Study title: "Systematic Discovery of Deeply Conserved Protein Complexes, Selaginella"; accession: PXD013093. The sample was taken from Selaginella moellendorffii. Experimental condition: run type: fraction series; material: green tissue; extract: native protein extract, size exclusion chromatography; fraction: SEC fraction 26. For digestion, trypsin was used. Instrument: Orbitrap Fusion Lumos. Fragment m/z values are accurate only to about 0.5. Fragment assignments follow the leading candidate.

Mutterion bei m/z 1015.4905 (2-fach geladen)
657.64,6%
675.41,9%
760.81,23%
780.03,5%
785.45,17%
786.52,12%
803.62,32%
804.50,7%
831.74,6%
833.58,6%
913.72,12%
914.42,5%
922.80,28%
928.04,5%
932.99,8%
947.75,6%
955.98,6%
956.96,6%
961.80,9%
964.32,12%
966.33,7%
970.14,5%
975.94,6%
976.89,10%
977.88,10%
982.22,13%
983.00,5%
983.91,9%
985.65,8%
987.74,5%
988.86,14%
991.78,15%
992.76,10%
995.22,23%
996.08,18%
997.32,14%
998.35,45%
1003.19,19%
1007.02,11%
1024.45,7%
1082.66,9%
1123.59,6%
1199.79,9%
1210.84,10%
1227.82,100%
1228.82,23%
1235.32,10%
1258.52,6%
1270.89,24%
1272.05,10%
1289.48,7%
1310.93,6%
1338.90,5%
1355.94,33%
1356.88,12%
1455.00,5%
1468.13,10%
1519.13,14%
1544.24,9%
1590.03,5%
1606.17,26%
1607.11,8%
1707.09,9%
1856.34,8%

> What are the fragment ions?
760.81 is y7 | 831.74 is y8 | 1227.82 is y12 | 1355.94 is y13 | 1519.13 is y14 | 1606.17 is y15 | 1707.09 is y16 | 922.80 is y17^2+ | 966.33 is y18^2+ | 675.41 is b6 | 803.62 is b7 | 1199.79 is b11 | 1270.89 is b12 | 1856.34 is b18 | 1210.84 is y12-NH3 | 1338.90 is y13-NH3 | 913.72 is y17-H2O^2+ | 657.64 is b6-H2O | 785.45 is b7-H2O | 804.50 is b7 13C | 1228.82 is y12 13C | 1272.05 is b12 13C | 1356.88 is y13 13C | 1607.11 is y15 13C

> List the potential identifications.
VSHTSYQPNGQAPVSSTNR
Match probability: 0.99

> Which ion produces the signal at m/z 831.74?
At m/z 831.74: y8, corresponding to the last 8 residues (APVSSTNR), charge 1+.